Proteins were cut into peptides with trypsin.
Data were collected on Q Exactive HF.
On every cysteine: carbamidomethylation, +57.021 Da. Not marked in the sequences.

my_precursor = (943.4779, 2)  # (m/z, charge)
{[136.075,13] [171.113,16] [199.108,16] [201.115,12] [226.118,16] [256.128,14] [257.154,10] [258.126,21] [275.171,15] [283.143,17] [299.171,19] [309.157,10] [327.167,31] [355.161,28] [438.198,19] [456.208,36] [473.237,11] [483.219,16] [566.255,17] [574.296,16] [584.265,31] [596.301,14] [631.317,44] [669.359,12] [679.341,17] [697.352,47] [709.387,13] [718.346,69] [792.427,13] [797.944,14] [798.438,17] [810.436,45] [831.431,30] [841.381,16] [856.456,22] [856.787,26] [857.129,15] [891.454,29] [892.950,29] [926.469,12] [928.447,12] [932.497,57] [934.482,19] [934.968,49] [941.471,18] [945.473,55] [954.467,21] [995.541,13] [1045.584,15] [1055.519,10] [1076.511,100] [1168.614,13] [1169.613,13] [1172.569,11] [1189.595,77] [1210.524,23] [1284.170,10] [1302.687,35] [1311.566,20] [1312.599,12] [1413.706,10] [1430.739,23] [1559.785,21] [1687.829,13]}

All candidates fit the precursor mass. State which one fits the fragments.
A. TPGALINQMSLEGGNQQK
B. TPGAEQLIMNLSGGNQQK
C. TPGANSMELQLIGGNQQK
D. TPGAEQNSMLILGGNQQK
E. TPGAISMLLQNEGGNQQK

TPGAEQLIMNLSGGNQQK (B). b and y ions matched to peaks: 10 for A, 24 for B, 9 for C, 13 for D and 9 for E.

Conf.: 99%
Peak identities: a2 171.113, b2 199.108, int. PGA 226.118, b3 256.128, y2 275.171, a4 299.171, b4-H2O 309.157, b4 327.167, int. PGAE 355.161, b5-H2O 438.198, b5 456.208, y9²⁺ 473.237, int. PGAEQ 483.219, b6-H2O 566.255, y5 574.296, b6 584.265, int. PGAEQL 596.301, y6 631.317, a7 669.359, b7-H2O 679.341, b7 697.352, y7 718.346, b8-H2O 792.427, b8 810.436, y8 831.431, y17²⁺ 892.950, y9-NH3 928.447, precursor-H2O²⁺ 934.482, precursor-NH3²⁺ 934.968, b9 941.471, y9 945.473, b10 1055.519, y10 1076.511, b11 1168.614, b11 13C 1169.613, y11-NH3 1172.569, y11 1189.595, y12 1302.687, y13-NH3 1413.706, y13 1430.739, y14 1559.785, y16 1687.829
Another precursor seems to contribute: SVMIDASHLPFAQNISR, 2+, precursor 943.48. Ions: b8 841.381, y8 932.497, b9 954.467, y9 1045.584